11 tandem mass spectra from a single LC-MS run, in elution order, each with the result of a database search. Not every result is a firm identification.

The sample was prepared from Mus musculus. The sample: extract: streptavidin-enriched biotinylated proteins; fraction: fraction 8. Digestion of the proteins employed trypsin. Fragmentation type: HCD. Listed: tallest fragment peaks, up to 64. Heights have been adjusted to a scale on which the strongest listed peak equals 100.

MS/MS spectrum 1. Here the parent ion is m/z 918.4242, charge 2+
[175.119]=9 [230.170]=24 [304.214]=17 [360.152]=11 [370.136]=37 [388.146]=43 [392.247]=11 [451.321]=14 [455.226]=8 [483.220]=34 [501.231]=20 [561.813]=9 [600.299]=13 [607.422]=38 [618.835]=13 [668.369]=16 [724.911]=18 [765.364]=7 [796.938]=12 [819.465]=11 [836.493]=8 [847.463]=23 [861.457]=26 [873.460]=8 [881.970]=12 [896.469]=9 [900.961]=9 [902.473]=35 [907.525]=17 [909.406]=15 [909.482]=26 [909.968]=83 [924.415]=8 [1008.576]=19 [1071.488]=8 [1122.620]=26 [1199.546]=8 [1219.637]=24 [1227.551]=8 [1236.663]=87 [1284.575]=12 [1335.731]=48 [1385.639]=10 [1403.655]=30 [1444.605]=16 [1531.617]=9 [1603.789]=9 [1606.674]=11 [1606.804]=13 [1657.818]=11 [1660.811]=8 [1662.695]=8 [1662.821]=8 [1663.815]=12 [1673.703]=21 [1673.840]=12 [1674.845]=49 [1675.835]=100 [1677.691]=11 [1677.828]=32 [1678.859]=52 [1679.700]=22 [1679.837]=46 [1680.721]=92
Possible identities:
#1 [TMTpro]-SC[Carbamidomethyl]GGGGGSFGAGGGFGSR: 0.90
PTMs: a TMTpro tag on the N-terminus and carbamidomethylation on C2 | Chemical formula: C69[13C]7H115N23[15N]2O26S | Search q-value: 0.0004 | Specificity: one end was not made by the enzyme | Order not shown by the fragments: G4-S8, G10-A11, G12-S17
Ions assigned:
y17 1444.61
y16 1284.58
b1 392.25
y1 175.12
b11 1199.55
y15 1227.55
b8 924.42
b9 1071.49
y9 765.36

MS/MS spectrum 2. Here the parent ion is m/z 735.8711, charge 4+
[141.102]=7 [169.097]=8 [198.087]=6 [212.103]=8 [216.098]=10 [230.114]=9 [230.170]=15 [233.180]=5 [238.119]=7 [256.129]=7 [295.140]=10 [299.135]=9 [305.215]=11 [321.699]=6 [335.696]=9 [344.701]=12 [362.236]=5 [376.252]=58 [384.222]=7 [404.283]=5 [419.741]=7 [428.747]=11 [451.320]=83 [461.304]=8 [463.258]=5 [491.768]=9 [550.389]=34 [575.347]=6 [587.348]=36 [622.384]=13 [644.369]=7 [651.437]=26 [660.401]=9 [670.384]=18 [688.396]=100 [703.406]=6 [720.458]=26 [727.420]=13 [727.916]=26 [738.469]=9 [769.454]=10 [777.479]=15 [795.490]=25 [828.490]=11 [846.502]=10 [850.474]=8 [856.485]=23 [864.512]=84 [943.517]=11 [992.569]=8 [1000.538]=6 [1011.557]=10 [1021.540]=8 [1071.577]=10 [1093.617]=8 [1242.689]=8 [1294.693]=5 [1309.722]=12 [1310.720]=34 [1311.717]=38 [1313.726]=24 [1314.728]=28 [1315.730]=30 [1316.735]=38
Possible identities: no confident match

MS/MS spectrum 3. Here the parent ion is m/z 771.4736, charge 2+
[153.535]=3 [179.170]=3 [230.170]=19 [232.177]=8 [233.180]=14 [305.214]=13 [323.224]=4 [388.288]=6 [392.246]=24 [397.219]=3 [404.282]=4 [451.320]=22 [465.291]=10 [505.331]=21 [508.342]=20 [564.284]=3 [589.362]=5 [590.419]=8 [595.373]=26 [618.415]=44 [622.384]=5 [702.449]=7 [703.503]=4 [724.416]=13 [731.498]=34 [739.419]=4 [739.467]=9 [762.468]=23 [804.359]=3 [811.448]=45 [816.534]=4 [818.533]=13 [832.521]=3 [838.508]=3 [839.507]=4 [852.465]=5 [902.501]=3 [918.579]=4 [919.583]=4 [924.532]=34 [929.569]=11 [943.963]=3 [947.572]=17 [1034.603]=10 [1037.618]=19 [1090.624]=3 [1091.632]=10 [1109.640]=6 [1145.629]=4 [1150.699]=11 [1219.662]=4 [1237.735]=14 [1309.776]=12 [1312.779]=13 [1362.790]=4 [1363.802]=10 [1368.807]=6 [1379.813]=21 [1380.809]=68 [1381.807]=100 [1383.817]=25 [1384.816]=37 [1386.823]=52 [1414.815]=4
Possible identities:
#1 [TMTpro]-SLLLSESGK[TMTpro]: 0.99
PTMs: a TMTpro tag on the N-terminus and a TMTpro tag on K9 | Chemical formula: C56[13C]14H122N12[15N]4O21 | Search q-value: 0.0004 | Specificity: one end was not made by the enzyme | Order not shown by the fragments: none
Ions assigned:
y5 811.45
b3 618.42
y6 924.53
b4 731.50
y3 595.37
b1 392.25
prec-H2O++ 762.47
y1 451.32
b2 505.33
y2 508.34
y7 1037.62
b6 947.57
b5 818.53
y4 724.42
tag ion 305.21
b6-H2O 929.57
y8 1150.70
b8 1091.63
b7 1034.60
a3 590.42
a6 919.58
a4 703.50
y5-H2O++ 397.22

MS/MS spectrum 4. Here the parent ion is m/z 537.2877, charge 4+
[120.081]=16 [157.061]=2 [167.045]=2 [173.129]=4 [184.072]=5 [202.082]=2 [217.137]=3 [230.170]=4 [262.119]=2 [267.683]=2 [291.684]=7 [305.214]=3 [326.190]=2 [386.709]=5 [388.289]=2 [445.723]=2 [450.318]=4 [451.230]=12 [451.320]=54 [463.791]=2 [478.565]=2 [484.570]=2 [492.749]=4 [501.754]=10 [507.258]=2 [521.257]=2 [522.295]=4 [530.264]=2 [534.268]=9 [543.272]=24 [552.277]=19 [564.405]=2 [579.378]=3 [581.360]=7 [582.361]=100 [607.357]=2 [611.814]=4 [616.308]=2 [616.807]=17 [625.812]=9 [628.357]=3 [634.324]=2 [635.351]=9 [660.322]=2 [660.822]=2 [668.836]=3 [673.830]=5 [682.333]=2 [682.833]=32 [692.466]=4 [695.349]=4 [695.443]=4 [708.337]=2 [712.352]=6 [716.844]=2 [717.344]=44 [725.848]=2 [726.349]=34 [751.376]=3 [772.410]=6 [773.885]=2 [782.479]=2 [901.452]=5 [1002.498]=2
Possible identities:
#1 [TMTpro]-C[Carbamidomethyl]GIHETTFNSIMK[TMTpro]: 0.99
PTMs: a TMTpro tag on the N-terminus, carbamidomethylation on C1 and a TMTpro tag on K13 | Chemical formula: C81[13C]14H154N20[15N]4O27S2 | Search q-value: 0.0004 | Specificity: one end was not made by the enzyme | Order not shown by the fragments: C1-I3
Ions assigned:
y2 582.36
y1 451.32
b10-H2O++ 717.34
b10++ 726.35
b9++ 682.83
b7-H2O++ 543.27
b7++ 552.28
b8-H2O++ 616.81
imm(F) 120.08
b5++ 451.23
b6++ 501.75
b8++ 625.81
b3 635.35
y2++ 291.68
b4 772.41
b5 901.45
int(NS-H2O) 184.07
b9-H2O++ 673.83
b4++ 386.71
y3 695.44
b6-H2O++ 492.75
y6++ 522.30
tag ion 305.21
a3 607.36
b11-H2O++ 773.89
int(NS) 202.08
int(FN) 262.12
y4 782.48
b6 1002.50

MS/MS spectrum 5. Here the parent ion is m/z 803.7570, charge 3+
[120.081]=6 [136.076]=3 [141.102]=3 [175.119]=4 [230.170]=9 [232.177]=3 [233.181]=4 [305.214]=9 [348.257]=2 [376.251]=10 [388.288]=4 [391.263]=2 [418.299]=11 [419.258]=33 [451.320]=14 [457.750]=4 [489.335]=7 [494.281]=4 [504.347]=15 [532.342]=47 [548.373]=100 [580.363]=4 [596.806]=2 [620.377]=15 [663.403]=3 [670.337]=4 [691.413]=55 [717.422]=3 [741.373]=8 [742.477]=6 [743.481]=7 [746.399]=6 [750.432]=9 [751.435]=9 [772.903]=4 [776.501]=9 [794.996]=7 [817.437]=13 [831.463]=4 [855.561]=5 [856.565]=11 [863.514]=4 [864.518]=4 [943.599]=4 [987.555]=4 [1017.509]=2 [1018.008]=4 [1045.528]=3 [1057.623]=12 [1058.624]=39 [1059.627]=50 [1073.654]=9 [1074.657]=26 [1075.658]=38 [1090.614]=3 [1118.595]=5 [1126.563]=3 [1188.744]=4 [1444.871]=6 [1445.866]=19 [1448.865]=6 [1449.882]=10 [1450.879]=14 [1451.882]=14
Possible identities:
#1 [TMTpro]-APSADAPMFVMGVNHEK[TMTpro]: 0.99
PTMs: a TMTpro tag on the N-terminus and a TMTpro tag on K17 | Chemical formula: C94[13C]14H171N23[15N]4O30S2 | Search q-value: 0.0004 | Specificity: one end was not made by the enzyme | Order not shown by the fragments: P2-D5, P7-M8, F9-V10, G12-V13
Ions assigned:
a3 532.34
y1 451.32
b6 817.44
b1 376.25
tag ion 305.21
b5 746.40
imm(F) 120.08
y7 1118.60
y2 580.36
y6++ 494.28
y4 831.46
y6 987.56
y16++ isotope 1018.01
b8 1045.53
y3 717.42
y16++ 1017.51
a1 348.26

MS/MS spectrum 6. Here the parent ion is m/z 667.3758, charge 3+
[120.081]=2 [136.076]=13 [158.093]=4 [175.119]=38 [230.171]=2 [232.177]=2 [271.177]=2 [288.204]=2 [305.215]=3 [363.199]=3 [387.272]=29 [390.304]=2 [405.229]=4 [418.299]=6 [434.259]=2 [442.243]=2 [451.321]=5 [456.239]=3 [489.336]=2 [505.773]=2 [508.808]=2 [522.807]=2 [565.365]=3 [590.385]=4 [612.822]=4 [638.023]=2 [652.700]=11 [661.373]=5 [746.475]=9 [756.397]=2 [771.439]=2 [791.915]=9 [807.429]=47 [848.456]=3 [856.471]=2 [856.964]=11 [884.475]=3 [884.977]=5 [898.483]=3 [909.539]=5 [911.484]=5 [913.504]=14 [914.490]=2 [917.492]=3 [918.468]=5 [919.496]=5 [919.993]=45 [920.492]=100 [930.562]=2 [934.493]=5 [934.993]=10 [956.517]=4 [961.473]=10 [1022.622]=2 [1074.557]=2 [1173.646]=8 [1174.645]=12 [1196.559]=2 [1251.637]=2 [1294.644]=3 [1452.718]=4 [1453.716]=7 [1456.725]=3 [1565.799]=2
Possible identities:
#1 [TMTpro]-IATVGYLPTQQDVLR and a sodium ion in place of a proton (+21.982 Da), position not fixed by the fragments: 0.90
Ions assigned:
y1 175.12
y3 387.27
imm(Y) 136.08
y8-NH3 961.47
y14++ 791.92
b5 746.48
b1 418.30
b6 909.54
prec-H2O+++ 661.37
y1-NH3 158.09
b3 590.39
y11-NH3 1294.64
tag ion 305.22
y2 288.20
y14-NH3 1565.80
y13++ 756.40
a1 390.30
b2 489.34
y2-NH3 271.18
b7 1022.62
y9-NH3 1074.56

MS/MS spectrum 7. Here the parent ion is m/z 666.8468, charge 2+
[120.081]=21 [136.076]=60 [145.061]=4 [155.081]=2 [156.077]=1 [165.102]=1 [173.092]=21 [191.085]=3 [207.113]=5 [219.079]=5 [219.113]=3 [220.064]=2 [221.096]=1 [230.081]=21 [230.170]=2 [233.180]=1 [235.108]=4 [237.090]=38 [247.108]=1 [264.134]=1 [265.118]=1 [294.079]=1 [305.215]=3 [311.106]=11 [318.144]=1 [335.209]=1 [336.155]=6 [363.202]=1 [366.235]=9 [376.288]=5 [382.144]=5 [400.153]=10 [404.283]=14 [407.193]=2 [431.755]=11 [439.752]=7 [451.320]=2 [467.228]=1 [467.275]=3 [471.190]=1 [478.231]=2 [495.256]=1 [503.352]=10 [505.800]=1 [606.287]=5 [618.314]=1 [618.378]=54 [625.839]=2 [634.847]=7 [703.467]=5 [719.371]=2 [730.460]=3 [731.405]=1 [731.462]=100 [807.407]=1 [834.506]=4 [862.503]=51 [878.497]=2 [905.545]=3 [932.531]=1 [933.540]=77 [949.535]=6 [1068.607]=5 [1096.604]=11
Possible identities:
#1 [TMTpro]-VVDLMAYM[Oxidation]A: 0.99
PTMs: a TMTpro tag on the N-terminus and oxidation on M8 | Chemical formula: C53[13C]7H98N10[15N]2O17S2 | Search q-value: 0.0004 | Specificity: one end was not made by the enzyme | Order not shown by the fragments: M8-A9
Ions assigned:
b4 731.46
b6 933.54
imm(Y) 136.08
b3 618.38
b5 862.50
y2 237.09
y2-CH4SO 173.09
b1 404.28
b7 1096.60
int(YM[Oxidation]) 311.11
y3 400.15
b2 503.35
prec-CH4SO++ 634.85
y3-CH4SO 336.16
a1 376.29
int(AY-CO) 207.11
a7 1068.61
y3-H2O 382.14
a4 703.47
y2-H2O 219.08
a5 834.51
int(AY) 235.11
tag ion 305.22
a6 905.55
y4-CH4SO 407.19
y4 471.19

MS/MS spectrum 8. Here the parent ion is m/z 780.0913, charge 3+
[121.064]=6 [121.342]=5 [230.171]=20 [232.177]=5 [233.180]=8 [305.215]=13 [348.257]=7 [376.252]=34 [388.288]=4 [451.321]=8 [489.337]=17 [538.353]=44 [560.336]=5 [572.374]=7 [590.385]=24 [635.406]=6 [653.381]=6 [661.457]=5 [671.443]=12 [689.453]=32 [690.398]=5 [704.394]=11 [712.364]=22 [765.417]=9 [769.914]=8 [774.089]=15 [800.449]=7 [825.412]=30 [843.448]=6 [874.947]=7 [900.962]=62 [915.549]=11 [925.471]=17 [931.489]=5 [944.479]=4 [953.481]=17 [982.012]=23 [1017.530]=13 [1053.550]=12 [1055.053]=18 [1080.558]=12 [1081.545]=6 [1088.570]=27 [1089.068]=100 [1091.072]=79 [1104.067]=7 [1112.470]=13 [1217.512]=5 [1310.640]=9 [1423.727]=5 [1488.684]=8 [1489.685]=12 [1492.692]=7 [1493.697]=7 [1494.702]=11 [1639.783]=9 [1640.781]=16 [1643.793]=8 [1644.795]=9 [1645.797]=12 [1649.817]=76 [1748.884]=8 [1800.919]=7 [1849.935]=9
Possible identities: no confident match

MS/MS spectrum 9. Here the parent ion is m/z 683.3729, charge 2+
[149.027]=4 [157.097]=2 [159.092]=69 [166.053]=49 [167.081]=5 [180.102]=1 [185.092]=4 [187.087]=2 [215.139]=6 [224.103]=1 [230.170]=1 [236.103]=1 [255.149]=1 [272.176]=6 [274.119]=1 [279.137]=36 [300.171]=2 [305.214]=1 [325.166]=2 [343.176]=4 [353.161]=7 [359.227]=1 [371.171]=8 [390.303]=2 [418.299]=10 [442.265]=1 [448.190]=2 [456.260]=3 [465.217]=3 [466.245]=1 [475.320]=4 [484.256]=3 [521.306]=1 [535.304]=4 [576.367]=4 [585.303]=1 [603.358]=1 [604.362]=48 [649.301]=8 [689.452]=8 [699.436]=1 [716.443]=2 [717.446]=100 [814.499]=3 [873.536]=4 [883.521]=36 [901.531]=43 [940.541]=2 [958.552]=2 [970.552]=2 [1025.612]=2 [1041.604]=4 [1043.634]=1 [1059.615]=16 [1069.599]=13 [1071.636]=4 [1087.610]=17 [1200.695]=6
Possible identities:
#1 [TMTpro]-LGELPSWIM[Oxidation]: 0.99
PTMs: a TMTpro tag on the N-terminus and oxidation on M9 | Chemical formula: C57[13C]7H101N11[15N]2O17S | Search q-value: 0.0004 | Specificity: one end was not made by the enzyme | Order not shown by the fragments: none
Ions assigned:
b4 717.45
imm(W) 159.09
y1 166.05
b3 604.36
b6 901.53
b6-H2O 883.52
y2 279.14
b7 1087.61
a7 1059.62
b7-H2O 1069.60
b1 418.30
a4 689.45
int(PSW) 371.17
y5 649.30
int(PSW-H2O) 353.16
b8 1200.70
int(WI-CO) 272.18
y2-CH4SO 215.14
int(PS-H2O) 167.08
a3 576.37
int(PS) 185.09
a6 873.54
b2 475.32
y3 465.22
int(LPSW) 484.26
b5 814.50
int(WI) 300.17
a1 390.30
int(PS-CO) 157.10
tag ion 305.21
int(SW) 274.12
b4-H2O 699.44
y5-CH4SO 585.30

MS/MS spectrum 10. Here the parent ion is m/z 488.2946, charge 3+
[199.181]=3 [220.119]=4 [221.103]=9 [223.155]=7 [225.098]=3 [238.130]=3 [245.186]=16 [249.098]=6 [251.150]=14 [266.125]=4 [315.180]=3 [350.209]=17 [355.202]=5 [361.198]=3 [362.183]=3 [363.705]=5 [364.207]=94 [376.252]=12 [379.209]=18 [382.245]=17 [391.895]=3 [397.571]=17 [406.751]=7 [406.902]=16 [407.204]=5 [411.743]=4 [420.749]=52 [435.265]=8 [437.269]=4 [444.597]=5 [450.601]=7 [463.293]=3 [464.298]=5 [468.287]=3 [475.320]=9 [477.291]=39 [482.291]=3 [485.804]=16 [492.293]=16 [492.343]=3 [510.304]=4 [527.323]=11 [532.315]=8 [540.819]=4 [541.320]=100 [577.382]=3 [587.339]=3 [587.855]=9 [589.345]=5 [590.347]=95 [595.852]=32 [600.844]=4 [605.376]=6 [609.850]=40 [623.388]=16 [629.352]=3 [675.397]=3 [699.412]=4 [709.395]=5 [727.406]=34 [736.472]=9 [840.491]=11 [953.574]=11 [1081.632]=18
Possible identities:
#1 [TMTpro]-AVDHILQHLL: 0.99
PTMs: a TMTpro tag on the N-terminus | Chemical formula: C61[13C]7H112N16[15N]2O17 | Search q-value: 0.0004 | Specificity: one end was not made by the enzyme | Order not shown by the fragments: none
Ions assigned:
b7++ 541.32
b3 590.35
b4++ 364.21
b5++ 420.75
b8++ 609.85
b6++ 477.29
b4 727.41
b7 1081.63
int(LQH) 379.21
y3 382.25
y5 623.39
y4-H2O 492.29
y2 245.19
int(HI) 251.15
b1 376.25
b5 840.49
b6 953.57
b2 475.32
y6 736.47
b7-H2O++ 532.32
int(HI-CO) 223.16
b4-H2O++ 355.20
b4-H2O 709.40
b8-H2O++ 600.84
b5-H2O++ 411.74
y7++ 437.27
y4 510.30
int(QH) 266.13
a4 699.41
b6-H2O++ 468.29
int(QH-CO) 238.13
prec-H2O+++ 482.29

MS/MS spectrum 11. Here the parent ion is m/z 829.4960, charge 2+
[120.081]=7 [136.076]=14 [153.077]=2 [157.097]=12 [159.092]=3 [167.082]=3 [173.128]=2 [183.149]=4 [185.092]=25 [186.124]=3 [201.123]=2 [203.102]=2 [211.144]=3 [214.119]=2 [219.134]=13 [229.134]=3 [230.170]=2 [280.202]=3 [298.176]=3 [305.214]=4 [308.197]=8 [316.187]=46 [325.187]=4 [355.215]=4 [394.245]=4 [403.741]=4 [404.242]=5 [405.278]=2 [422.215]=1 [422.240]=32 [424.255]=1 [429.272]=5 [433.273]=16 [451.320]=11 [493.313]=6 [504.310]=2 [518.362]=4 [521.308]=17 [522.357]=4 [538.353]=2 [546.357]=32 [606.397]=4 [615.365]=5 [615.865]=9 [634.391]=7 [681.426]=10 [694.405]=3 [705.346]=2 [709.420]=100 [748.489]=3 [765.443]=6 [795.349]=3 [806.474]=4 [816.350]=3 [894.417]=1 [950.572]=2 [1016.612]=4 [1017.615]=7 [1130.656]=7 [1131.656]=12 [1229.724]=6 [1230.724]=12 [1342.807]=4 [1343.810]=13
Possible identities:
#1 [TMTpro]-QIYPPINVLPSL: 0.99
PTMs: a TMTpro tag on the N-terminus | Chemical formula: C73[13C]7H129N15[15N]2O20 | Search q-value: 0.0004 | Specificity: one end was not made by the enzyme | Order not shown by the fragments: P5-I6, S11-L12
Ions assigned:
b3 709.42
y3 316.19
b2 546.36
int(PPIN) 422.24
int(PS) 185.09
int(PPINV) 521.31
b1 433.27
imm(Y) 136.08
y2 219.13
int(PS-CO) 157.10
a3 681.43
int(PPI) 308.20
b7 1130.66
int(PPINVL) 634.39
b8 1229.72
y4 429.27
a2 518.36
b6 1016.61
int(PI-CO) 183.15
tag ion 305.21
b9 1342.81
b4 806.47
int(PIN) 325.19
int(PI) 211.14
y3-H2O 298.18
int(NV-CO) 186.12
int(PS-H2O) 167.08
int(NV) 214.12
a1 405.28
y2-H2O 201.12
int(PINV) 424.26